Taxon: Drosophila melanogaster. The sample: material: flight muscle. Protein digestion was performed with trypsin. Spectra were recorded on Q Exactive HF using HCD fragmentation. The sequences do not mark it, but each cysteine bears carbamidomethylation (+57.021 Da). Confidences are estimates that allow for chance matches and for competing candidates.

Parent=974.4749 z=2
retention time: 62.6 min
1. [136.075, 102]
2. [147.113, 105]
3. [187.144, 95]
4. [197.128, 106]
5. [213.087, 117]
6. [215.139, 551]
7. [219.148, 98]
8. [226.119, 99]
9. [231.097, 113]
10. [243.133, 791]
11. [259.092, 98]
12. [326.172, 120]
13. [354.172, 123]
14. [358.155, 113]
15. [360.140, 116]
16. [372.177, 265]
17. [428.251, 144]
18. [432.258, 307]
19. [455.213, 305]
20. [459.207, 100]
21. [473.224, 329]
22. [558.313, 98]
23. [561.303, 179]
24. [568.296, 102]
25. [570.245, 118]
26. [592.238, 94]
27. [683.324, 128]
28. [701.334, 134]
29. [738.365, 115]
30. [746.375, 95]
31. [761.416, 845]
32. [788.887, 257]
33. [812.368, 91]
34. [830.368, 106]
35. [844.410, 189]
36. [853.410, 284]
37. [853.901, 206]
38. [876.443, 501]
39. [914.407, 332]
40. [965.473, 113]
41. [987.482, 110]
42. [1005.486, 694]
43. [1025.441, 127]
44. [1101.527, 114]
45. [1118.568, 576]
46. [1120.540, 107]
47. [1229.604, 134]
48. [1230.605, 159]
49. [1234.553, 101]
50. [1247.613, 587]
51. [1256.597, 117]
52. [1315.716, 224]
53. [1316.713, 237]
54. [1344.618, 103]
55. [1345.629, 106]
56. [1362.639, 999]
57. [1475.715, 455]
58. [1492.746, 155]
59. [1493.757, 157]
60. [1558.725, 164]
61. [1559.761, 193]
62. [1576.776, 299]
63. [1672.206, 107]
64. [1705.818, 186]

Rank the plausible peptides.
LEQ(+0.98)TLDELEDSLEREK
Probability: 99%

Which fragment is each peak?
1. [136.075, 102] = none
2. [147.113, 105] = y1
3. [187.144, 95] = none
4. [197.128, 106] = none
5. [213.087, 117] = internal Q(+0.98)T-18
6. [215.139, 551] = a2
7. [219.148, 98] = none
8. [226.119, 99] = none
9. [231.097, 113] = internal Q(+0.98)T
10. [243.133, 791] = b2
11. [259.092, 98] = internal EQ(+0.98)
12. [326.172, 120] = none
13. [354.172, 123] = none
14. [358.155, 113] = none
15. [360.140, 116] = internal EQ(+0.98)T
16. [372.177, 265] = b3
17. [428.251, 144] = none
18. [432.258, 307] = y3
19. [455.213, 305] = b4-18
20. [459.207, 100] = internal Q(+0.98)TLD
21. [473.224, 329] = b4
22. [558.313, 98] = none
23. [561.303, 179] = y4
24. [568.296, 102] = b5-18
25. [570.245, 118] = none
26. [592.238, 94] = none
27. [683.324, 128] = b6-18
28. [701.334, 134] = b6
29. [738.365, 115] = y12^2+
30. [746.375, 95] = none
31. [761.416, 845] = y6
32. [788.887, 257] = y13^2+
33. [812.368, 91] = b7-18
34. [830.368, 106] = none
35. [844.410, 189] = y14-18^2+
36. [853.410, 284] = y14^2+
37. [853.901, 206] = none
38. [876.443, 501] = y7
39. [914.407, 332] = none
40. [965.473, 113] = p-18^2+
41. [987.482, 110] = y8-18
42. [1005.486, 694] = y8
43. [1025.441, 127] = none
44. [1101.527, 114] = none
45. [1118.568, 576] = y9
46. [1120.540, 107] = none
47. [1229.604, 134] = y10-18
48. [1230.605, 159] = y10-18 isotope
49. [1234.553, 101] = none
50. [1247.613, 587] = y10
51. [1256.597, 117] = none
52. [1315.716, 224] = none
53. [1316.713, 237] = none
54. [1344.618, 103] = y11-18
55. [1345.629, 106] = y11-18 isotope
56. [1362.639, 999] = y11
57. [1475.715, 455] = y12
58. [1492.746, 155] = none
59. [1493.757, 157] = none
60. [1558.725, 164] = none
61. [1559.761, 193] = none
62. [1576.776, 299] = y13
63. [1672.206, 107] = none
64. [1705.818, 186] = y14

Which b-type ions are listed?
b2, b3, b4 and b6.